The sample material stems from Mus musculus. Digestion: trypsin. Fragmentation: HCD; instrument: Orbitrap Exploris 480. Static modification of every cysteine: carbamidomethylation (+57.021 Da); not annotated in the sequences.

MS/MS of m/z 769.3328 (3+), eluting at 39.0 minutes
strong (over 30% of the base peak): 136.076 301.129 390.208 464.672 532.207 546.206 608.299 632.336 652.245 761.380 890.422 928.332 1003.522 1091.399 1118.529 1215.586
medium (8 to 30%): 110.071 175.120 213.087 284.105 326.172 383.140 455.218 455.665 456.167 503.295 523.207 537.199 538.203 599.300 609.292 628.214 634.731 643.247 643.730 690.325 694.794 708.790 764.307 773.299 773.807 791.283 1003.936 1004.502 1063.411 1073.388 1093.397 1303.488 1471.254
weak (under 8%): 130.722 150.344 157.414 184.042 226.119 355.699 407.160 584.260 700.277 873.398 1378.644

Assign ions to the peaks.
- y1, 175.120
- y3, 390.208
- y4, 503.295
- y5, 632.336
- y6, 761.380
- y7, 890.422
- y8, 1003.522
- y9, 1118.529
- y10, 1215.586
- y10++, 608.299
- y11, 1378.644
- b2, 301.129
- b6++, 407.160
- b7, 928.332
- b7++, 464.672
- b8, 1091.399
- b8++, 546.206
- b10, 1303.488
- b10++, 652.245
- b11++, 708.790
- b12++, 773.299
- y7-NH3, 873.398
- y10-H2O++, 599.300
- b7-H2O++, 455.665
- b7-NH3++, 456.167
- b8-H2O, 1073.388
- b8-H2O++, 537.199
- b10-H2O++, 643.247
- b10-NH3++, 643.730
- b11-NH3++, 700.277
- b12-H2O++, 764.307
- a8, 1063.411
- internal PD, 213.087
- internal PDL, 326.172
- internal PDLEE, 584.260
- imm. H, 110.071
- imm. Y, 136.076
- b12++ 13C, 773.807

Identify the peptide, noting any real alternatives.
YHTCHNDYPDLEEELSQR - 99%